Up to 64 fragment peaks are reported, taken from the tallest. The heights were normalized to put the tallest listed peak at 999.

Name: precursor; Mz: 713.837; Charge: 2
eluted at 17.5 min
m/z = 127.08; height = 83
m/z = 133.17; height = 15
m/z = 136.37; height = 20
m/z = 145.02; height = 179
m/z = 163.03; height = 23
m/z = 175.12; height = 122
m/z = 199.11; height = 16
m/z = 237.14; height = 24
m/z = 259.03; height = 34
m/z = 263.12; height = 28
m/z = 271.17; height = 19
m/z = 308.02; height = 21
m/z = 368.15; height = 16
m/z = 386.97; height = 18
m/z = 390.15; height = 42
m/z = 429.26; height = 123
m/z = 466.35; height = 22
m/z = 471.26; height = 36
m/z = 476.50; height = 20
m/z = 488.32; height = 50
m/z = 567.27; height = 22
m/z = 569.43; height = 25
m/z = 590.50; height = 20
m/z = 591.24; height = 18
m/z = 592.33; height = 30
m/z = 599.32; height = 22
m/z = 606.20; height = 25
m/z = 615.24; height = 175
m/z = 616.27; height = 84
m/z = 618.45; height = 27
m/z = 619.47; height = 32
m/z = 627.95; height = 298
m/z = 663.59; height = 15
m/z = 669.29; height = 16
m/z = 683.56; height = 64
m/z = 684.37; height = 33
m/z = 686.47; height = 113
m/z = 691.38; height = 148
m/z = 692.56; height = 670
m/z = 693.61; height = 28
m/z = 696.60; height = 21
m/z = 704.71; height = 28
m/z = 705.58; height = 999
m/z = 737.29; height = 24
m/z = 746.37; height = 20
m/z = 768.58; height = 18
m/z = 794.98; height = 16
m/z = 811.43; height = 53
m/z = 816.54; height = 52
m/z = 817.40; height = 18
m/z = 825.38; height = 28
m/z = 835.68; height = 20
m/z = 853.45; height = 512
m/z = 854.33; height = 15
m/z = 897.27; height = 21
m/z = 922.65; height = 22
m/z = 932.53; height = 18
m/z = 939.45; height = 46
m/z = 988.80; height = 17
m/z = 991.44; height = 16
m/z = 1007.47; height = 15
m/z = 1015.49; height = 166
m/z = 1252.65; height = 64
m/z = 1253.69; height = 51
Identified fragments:
- 175.12: y1 +R
- 488.32: y4 +PSE
- 816.54: y7 +AEQ
- 627.95: y12++
- 811.43: b8
- 939.45: b9 +Q
- 1252.65: b12 +PSE
- 471.26: y4-NH3
- 145.02: a1
- 259.03: a3
- 817.40: y7 isotope
- 1253.69: b12 isotope
Candidate: (carb)-EGGPARAEQPSER 45%

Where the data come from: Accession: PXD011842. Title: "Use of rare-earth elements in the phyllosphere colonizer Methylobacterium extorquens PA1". Origin (species): Methylorubrum extorquens PA1. Recorded for this sample: strain: PA1; material: bacterial cells; setting: in planta (Arabidopsis thaliana phyllosphere). The proteins underwent trypsin digestion. Mass spectrometer: Orbitrap Fusion. Fragmentation method: HCD. Low-resolution MS/MS; allow 0.5 m/z on fragment masses.